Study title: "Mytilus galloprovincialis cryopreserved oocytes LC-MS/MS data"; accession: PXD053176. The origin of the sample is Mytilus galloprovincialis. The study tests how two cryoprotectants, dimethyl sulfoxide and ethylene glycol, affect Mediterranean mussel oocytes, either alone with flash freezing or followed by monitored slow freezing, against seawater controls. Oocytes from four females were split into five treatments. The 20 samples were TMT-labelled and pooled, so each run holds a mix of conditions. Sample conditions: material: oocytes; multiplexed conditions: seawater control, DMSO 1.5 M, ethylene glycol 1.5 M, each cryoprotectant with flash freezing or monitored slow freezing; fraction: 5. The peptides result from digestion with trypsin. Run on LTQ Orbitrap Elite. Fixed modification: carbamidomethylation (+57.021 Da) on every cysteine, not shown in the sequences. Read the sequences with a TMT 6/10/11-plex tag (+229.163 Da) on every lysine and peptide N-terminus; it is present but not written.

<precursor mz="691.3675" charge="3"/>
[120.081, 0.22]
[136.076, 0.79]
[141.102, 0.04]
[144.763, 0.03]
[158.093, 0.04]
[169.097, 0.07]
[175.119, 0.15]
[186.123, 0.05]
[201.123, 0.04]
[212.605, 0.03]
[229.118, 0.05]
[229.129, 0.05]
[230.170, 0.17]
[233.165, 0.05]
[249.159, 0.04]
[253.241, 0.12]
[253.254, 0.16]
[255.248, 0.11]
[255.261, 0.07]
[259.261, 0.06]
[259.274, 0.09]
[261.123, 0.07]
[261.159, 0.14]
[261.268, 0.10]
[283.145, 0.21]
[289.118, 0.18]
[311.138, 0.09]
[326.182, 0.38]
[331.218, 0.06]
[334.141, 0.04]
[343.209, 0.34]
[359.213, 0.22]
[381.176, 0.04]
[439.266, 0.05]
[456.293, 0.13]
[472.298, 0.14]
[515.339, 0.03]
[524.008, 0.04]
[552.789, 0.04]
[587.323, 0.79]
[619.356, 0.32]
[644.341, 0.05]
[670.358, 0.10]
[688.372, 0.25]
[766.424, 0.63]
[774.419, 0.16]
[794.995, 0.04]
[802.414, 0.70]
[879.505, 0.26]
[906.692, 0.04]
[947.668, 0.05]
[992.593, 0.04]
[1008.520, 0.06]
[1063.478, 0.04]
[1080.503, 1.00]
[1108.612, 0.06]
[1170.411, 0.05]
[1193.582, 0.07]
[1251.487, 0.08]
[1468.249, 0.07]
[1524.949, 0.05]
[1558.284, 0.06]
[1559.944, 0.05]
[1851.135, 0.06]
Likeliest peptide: ELDTNYDLLFYLPAR
ID confidence: very high, 99%
Modified residues: only the fixed ones | Elemental formula: C94[13C]4H147N20[15N]O28 | Precursor mass error: -1.1 ppm | Intensity explained: 80% | Taxon: Mytilus galloprovincialis | Neutral mass: 2071.081 Da | Stretches of unproven order: Y6-D7, P13-A14
Fragment assignments: b_7 at 1080.503 | b_3 at 587.323 | immonium Y at 136.076 | b_5 at 802.414 | y_6 at 766.424 | y_3-NH3 at 326.182 | y_3 at 343.209 | y_5 at 619.356 | y_7 at 879.505 | b_4 at 688.372 | immonium F at 120.081 | b_1 at 359.213 | int. FY-CO at 283.145 | whole tag at 230.170 | a_5 at 774.419 | y_1 at 175.119 | b_2 at 472.298 | int. LF at 261.159 | y_4 at 456.293 | b_4-H2O at 670.358 | int. FY at 311.138 | b_8 at 1193.582 | int. PA at 169.097 | a_1 at 331.218 | y_2-NH3 at 229.129 | int. LF-CO at 233.165 | int. LD at 229.118 | y_4-NH3 at 439.266 | b_7-NH3 at 1063.478 | y_8 at 992.593 | y_1-NH3 at 158.093 | int. PA-CO at 141.102 | int. LD-CO at 201.123